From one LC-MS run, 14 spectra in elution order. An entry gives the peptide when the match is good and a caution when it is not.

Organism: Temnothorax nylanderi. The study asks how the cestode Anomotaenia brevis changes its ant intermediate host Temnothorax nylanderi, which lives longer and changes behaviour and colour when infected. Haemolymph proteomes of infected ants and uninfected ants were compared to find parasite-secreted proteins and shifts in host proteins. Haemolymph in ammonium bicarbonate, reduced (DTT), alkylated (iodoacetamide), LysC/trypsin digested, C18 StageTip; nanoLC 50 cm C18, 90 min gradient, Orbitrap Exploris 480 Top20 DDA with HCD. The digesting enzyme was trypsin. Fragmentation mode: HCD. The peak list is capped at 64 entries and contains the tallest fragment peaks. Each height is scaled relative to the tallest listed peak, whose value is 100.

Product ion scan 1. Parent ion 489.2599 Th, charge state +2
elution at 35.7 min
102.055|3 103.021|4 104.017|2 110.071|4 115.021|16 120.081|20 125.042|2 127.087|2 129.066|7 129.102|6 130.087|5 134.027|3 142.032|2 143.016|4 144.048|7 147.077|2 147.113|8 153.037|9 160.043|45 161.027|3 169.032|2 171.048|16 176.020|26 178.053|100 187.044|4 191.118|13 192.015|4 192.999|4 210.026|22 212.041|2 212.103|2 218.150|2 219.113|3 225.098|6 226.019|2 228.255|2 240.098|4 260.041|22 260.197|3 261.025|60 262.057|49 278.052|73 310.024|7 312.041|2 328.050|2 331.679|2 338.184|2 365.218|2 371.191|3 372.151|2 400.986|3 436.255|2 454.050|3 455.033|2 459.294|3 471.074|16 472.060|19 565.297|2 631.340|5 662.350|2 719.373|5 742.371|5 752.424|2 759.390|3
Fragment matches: 120.081 imm. F; 129.102 y1-H2O; 130.087 y1-NH3; 147.113 y1; 191.118 a2; 219.113 b2; 260.197 y2; 459.294 y4; 631.340 y6; 742.371 y7-NH3
Sequence: AFQGDAQLK
Confidence in the match: 0.75
Lower-ranked matches: something unlisted (0.25)

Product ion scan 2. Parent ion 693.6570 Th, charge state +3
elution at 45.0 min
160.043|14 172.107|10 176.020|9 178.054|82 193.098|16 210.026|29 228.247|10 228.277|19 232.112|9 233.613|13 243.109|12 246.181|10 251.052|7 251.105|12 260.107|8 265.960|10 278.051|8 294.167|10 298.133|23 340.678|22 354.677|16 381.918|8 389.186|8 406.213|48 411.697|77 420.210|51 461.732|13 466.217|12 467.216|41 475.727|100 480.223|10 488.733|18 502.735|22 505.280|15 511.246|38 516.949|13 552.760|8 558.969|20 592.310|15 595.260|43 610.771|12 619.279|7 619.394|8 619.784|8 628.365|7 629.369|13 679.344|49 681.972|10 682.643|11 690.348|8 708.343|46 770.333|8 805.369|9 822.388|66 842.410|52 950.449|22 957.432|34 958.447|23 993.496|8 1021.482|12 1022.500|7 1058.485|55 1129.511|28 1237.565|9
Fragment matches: 232.112 int(VC(+57.02)-CO); 233.613 b4^2+; 243.109 int(NQ); 246.181 y2; 251.105 int(YS); 260.107 int(VC(+57.02)); 294.167 b2; 298.133 b5^2+; 354.677 b6^2+; 389.186 y3-NH3; 406.213 y3; 411.697 b7^2+; 466.217 b4; 467.216 b8-NH3^2+; 475.727 b8^2+; 502.735 b9-NH3^2+; 505.280 y4; 511.246 b9^2+; 552.760 b10-H2O^2+; 592.310 y5; 595.260 b5; 610.771 b11-NH3^2+; 619.279 b11^2+; 619.784 b11^2+ 13C; 679.344 y6; 708.343 b6; 805.369 b7-NH3; 822.388 b7; 842.410 y7; 950.449 b8; 957.432 y8; 1021.482 b9; 1058.485 y9; 1129.511 y10; 1237.565 b11
Sequence: HRGDELNQATDYSSVC(+57.02)VK
Confidence in the match: 0.99
Lower-ranked matches: none in contention
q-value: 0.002; Peptide ends: one end was not made by the enzyme

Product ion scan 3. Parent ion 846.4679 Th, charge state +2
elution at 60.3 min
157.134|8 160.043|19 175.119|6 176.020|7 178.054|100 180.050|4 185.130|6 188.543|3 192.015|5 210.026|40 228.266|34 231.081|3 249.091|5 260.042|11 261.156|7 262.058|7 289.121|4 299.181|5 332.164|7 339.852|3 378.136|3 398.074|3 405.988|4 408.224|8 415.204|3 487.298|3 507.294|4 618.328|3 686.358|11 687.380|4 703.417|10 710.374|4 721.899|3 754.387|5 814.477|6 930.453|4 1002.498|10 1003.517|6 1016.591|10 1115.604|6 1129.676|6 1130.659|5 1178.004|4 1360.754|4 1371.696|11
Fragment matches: 157.134 a2; 185.130 b2; 261.156 y2; 332.164 b3; 408.224 y3; 415.204 b4-H2O; 507.294 y4; 703.417 y6; 814.477 y7-NH3; 1016.591 y9; 1129.676 y10
Sequence: AIM(+15.99)TEIGQKPVVFNK with an M+1 precursor
Confidence in the match: 0.99
Lower-ranked matches: none in contention
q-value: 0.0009

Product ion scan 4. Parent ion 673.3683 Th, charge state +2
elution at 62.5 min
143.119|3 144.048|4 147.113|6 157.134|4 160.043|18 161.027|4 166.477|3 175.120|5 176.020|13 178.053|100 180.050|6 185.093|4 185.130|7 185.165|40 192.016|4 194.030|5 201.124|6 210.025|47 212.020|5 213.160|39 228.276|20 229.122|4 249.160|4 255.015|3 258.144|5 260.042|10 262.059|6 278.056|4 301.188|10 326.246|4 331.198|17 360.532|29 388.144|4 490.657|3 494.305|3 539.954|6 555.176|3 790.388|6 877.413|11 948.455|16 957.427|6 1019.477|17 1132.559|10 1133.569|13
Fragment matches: 147.113 y1; 185.165 a2; 213.160 b2; 326.246 b3; 331.198 y3; 790.388 y7; 877.413 y8; 948.455 y9; 1019.477 y10; 1132.559 y11; 1133.569 y11 13C
Sequence: VIIAASC(+57.02)GLEPSK with an M+1 precursor
Confidence in the match: 0.99
Lower-ranked matches: none in contention
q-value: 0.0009

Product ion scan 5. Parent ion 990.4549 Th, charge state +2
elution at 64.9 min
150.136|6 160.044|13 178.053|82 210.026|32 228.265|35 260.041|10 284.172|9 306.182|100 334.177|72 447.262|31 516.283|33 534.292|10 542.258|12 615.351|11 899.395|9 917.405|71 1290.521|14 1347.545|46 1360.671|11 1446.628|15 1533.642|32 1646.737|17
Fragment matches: 284.172 y2; 306.182 a2; 334.177 b2; 447.262 b3; 516.283 b4-H2O; 534.292 b4; 542.258 y4; 615.351 b5-H2O; 899.395 y7-H2O; 917.405 y7; 1290.521 y11; 1347.545 y12; 1446.628 y13; 1533.642 y14; 1646.737 y15
Sequence: (+57.02)-IYLSVGGNSDPYDEEHK
Confidence in the match: 0.70
Lower-ranked matches: something unlisted (0.30)

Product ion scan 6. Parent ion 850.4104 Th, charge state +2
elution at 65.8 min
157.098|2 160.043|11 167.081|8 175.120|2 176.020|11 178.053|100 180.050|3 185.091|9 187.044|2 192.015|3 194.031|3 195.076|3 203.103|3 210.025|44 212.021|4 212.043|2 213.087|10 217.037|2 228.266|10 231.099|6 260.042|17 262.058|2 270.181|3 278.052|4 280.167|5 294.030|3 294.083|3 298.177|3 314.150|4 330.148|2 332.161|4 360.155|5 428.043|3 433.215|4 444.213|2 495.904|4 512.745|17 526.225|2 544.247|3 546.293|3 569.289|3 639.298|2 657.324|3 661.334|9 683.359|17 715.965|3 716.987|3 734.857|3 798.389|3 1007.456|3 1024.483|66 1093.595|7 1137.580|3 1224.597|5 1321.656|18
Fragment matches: 175.120 y1; 203.103 a2; 213.087 b2-H2O; 231.099 b2; 280.167 int(PSI-H2O); 298.177 int(PSI); 314.150 int(FPS-H2O); 332.161 int(FPS); 360.155 b3-H2O; 433.215 y4; 512.745 y9^2+; 544.247 b5-H2O; 546.293 y5; 569.289 y10^2+; 639.298 int(PSIPED); 657.324 b6-H2O; 661.334 y12^2+; 683.359 y6; 734.857 y13^2+; 798.389 y7; 1007.456 y9-NH3; 1024.483 y9; 1137.580 y10; 1224.597 y11; 1321.656 y12
Sequence: ETFPSIPEDHIGNSR with an M+1 precursor
Confidence in the match: 0.99
Lower-ranked matches: none in contention
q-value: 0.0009

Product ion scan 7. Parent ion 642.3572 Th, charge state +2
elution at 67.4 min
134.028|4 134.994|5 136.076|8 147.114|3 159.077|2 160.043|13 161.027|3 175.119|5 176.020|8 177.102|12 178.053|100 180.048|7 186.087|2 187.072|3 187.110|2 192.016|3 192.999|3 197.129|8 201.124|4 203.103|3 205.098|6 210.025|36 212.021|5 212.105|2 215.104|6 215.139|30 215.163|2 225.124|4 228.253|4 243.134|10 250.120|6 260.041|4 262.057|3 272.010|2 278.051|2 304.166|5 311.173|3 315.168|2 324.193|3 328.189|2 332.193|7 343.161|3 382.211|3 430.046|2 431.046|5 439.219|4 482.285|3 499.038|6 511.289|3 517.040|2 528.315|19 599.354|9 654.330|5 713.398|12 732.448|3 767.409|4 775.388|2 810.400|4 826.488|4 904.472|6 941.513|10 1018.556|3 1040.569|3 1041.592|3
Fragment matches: 147.114 y1; 201.124 y2-NH3; 215.139 a2; 225.124 b2-H2O; 243.134 b2; 311.173 int(PVN); 315.168 y3-NH3; 324.193 b3-H2O; 328.189 int(IVD); 332.193 y3; 343.161 int(DLN); 382.211 int(NAPV); 439.219 b4-H2O; 511.289 y5-NH3; 528.315 y5; 599.354 y6; 713.398 y7; 826.488 y8; 941.513 y9; 1040.569 y10
Sequence: EIVDLNAPVNAK with an M+1 precursor
Confidence in the match: 0.99
Lower-ranked matches: none in contention
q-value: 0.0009

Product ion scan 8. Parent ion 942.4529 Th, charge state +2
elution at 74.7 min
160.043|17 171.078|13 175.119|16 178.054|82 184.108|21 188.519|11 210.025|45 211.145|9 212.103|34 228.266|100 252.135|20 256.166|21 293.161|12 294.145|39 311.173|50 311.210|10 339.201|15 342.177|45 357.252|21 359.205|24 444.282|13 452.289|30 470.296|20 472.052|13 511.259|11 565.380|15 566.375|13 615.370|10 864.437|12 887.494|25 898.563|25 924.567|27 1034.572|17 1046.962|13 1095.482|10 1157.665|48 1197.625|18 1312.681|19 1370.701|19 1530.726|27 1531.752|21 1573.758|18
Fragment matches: 184.108 a2; 212.103 b2; 293.161 b3-H2O; 294.145 b3-NH3; 311.173 b3; 357.252 y3; 444.282 y4; 887.494 y8; 1034.572 y9; 1197.625 y10; 1573.758 y13
Sequence: NPVC(+57.02)TDYFSGQK(+43.01)SPLK
Confidence in the match: 0.40
Lower-ranked matches: something unlisted (0.60)

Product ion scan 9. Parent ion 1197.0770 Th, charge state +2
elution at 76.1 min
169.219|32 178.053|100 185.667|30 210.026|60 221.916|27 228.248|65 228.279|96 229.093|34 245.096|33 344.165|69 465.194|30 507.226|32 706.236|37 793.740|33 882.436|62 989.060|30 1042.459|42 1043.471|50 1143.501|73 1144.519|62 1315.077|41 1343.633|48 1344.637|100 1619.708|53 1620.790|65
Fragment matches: 229.093 b3; 882.436 y8; 1042.459 y9; 1043.471 y9 13C; 1143.501 y10; 1343.633 y12; 1344.637 y12 13C
Sequence: GGNLSPM(+15.99)VYITVTC(+57.02)PDTEGHVK with an M+2 precursor
Confidence in the match: 0.60
Lower-ranked matches: something unlisted (0.40)

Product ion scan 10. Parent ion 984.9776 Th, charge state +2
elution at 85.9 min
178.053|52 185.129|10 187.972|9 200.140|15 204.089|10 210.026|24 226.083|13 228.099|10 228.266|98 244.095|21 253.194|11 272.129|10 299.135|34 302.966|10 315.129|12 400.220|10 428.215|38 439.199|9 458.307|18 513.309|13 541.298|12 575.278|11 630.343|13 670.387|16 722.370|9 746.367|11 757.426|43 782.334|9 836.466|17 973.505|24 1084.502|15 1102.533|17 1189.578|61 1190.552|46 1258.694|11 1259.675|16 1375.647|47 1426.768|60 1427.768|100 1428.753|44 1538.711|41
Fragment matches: 299.135 b4-H2O; 458.307 y4; 575.278 b6-H2O; 670.387 y6; 757.426 y7; 973.505 y9; 1102.533 y10; 1189.578 y11; 1375.647 y12; 1538.711 y13
Sequence: ASGTIYWSETDSPDVLAR with an M+1 precursor
Confidence in the match: 0.90
Lower-ranked matches: none in contention
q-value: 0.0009

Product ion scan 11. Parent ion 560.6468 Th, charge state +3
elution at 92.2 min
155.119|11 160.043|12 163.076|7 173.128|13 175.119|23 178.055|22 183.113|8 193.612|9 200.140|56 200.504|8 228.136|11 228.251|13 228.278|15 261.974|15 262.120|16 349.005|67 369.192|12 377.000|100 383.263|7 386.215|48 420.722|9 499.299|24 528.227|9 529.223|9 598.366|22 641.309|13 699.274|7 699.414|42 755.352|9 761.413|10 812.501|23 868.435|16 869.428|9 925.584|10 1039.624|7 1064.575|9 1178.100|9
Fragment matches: 175.119 y1; 193.612 y3^2+; 200.140 a2; 228.136 b2; 369.192 y3-NH3; 386.215 y3; 499.299 y4; 598.366 y5; 641.309 b5; 699.414 y6; 755.352 b6; 812.501 y7; 868.435 b7; 925.584 y8; 1039.624 y9
Sequence: NIFEHNILTVLPNR
Confidence in the match: 0.99
Lower-ranked matches: none in contention
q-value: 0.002; Peptide ends: one end was not made by the enzyme

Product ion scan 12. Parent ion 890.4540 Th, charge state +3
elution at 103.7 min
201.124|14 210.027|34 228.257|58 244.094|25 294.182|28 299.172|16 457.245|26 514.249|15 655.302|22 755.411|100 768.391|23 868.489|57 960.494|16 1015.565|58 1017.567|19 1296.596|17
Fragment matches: 201.124 b2; 244.094 int(AGD); 294.182 y2; 299.172 int(GGLA); 457.245 y3; 514.249 b5-H2O; 755.411 y7; 768.391 b7; 868.489 y8; 1015.565 y9
Sequence: ISTTEVHPVDTTGAGDAFLGGLAYFK with an M+2 precursor
Confidence in the match: 0.90
Lower-ranked matches: none in contention
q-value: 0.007

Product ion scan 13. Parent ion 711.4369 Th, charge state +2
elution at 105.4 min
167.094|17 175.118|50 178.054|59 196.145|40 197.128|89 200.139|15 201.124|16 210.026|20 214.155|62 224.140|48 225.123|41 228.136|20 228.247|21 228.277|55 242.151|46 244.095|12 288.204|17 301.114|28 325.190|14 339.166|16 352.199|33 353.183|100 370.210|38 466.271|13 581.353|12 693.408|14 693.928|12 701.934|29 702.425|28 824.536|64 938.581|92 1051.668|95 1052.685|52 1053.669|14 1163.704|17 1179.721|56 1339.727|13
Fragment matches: 175.118 y1; 200.139 int(LN-CO); 214.155 a2; 224.140 b2-H2O; 225.123 b2-NH3; 228.136 int(LN); 242.151 b2; 288.204 y2; 325.190 int(NLP); 352.199 b3-H2O; 353.183 b3-NH3; 370.210 b3; 466.271 b4-NH3; 701.934 prec-H2O^2+; 702.425 prec-NH3^2+; 824.536 y7; 938.581 y8; 1051.668 y9; 1179.721 y10
Sequence: QLQLNLPINVLR with an M+1 precursor
Confidence in the match: 0.99
Lower-ranked matches: none in contention
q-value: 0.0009

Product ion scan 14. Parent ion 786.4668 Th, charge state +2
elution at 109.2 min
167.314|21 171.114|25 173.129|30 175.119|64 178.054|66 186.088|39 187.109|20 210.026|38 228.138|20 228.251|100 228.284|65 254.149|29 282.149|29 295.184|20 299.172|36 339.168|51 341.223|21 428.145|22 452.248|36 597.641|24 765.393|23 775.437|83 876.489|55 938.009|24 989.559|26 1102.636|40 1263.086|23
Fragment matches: 186.088 b2; 254.149 int(PGV); 282.149 b3-NH3; 299.172 b3; 339.168 b4-NH3; 452.248 b5-NH3; 775.437 y7; 876.489 y8; 989.559 y9; 1102.636 y10
Sequence: QGIGLLLTPGVVEFK with an M+1 precursor
Confidence in the match: 0.90
Lower-ranked matches: none in contention
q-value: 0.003